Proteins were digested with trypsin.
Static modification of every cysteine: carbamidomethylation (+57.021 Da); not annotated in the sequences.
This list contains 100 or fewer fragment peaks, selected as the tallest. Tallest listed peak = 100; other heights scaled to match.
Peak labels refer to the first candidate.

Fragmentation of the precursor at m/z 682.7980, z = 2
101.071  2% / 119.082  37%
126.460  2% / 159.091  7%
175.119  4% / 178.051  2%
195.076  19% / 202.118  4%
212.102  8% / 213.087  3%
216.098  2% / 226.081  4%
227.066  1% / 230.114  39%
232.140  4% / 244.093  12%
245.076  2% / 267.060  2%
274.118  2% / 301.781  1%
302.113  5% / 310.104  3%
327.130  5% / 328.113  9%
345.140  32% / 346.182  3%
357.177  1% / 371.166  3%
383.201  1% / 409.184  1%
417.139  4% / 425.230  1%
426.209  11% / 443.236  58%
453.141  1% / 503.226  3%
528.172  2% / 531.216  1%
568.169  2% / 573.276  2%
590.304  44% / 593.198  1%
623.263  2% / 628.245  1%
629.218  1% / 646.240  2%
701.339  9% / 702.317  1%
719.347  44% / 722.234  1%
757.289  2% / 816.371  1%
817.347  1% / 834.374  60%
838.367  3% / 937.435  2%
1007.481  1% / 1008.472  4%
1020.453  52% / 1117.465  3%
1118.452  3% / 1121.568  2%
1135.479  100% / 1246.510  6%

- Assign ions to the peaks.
  175.119 (y1 +R); 232.140 (y2 +G); 346.182 (y3 +N); 443.236 (y4 +P); 590.304 (y5 +F); 719.347 (y6 +E); 834.374 (y7 +D); 1020.453 (y8 +W); 1135.479 (y9 +D); 230.114 (b2 +TQ); 345.140 (b3 +D); 531.216 (b4 +W); 646.240 (b5 +D); 426.209 (y4-NH3); 573.276 (y5-NH3); 701.339 (y6-H2O); 702.317 (y6-NH3); 817.347 (y7-NH3); 1117.465 (y9-H2O); 1118.452 (y9-NH3); 1246.510 (y10-NH3); 623.263 (y10-H2O 2+); 212.102 (b2-H2O); 213.087 (b2-NH3); 327.130 (b3-H2O); 328.113 (b3-NH3); 629.218 (b5-NH3); 202.118 (a2); 503.226 (a4); 216.098 (internal QD-CO); 227.066 (internal DE-H2O); 244.093 (internal QD); 245.076 (internal DE); 274.118 (internal DW-CO); 302.113 (internal DW); 417.139 (internal DWD); 101.071 (immonium Q); 159.091 (immonium W)

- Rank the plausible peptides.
  TQDWDEFPNGR
Probability: 0.99

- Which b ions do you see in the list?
  b2, b3, b4 and b5.

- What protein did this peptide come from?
  MTHFR SAM-binding regulatory domain-containing protein (SMACR_00862, A0A8S9A7I5), residues 299 to 309.

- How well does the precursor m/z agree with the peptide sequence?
  The calculated m/z equals 682.7969; accordingly, the error equals +1.6 ppm.